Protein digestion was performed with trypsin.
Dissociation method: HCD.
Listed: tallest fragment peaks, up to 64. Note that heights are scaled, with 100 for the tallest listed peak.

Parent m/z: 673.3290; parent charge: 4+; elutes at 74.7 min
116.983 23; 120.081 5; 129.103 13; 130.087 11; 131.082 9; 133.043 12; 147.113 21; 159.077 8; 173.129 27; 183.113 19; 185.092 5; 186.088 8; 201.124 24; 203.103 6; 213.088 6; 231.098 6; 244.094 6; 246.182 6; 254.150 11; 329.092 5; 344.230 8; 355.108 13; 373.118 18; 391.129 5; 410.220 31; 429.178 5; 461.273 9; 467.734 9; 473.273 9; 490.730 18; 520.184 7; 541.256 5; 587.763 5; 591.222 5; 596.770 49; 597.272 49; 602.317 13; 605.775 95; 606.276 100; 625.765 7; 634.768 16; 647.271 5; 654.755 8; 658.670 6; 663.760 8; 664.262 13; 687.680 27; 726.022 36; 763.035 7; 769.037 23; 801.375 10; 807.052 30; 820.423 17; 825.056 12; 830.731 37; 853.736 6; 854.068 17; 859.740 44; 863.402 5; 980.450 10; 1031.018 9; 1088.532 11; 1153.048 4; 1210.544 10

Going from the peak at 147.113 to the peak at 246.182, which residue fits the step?
Gap 99.069: valine (V), residue mass 99.068.

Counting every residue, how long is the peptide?
The peptide is 25 residues long.

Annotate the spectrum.
147.113 -> y1 +K, 246.182 -> y2 +V, 461.273 -> y4 +SQ, 410.220 -> y7^2 +SRD, 467.734 -> y8^2 +D, 658.670 -> y18^3, 1031.018 -> y19^2 +S, 687.680 -> y19^3, 1088.532 -> y20^2 +N[Deamidated], 726.022 -> y20^3, 1153.048 -> y21^2 +E, 769.037 -> y21^3, 807.052 -> y22^3 +N, 830.731 -> y23^3 +A, 859.740 -> y24^3 +S, 201.124 -> b2 +IS, 129.103 -> y1-H2O, 130.087 -> y1-NH3, 183.113 -> b2-H2O, 254.150 -> b3-H2O, 173.129 -> a2

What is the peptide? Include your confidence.
ISANEN[Deamidated]SLAVRSTPAEDDSRDSQVK, 95%

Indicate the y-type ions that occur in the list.
y1, y2, y4, y7, y8, y18, y19, y20, y21, y22, y23 and y24.

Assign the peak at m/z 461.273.
m/z 461.273, ion y4, the last 4 residues (SQVK), charge 1+.

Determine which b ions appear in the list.
b2.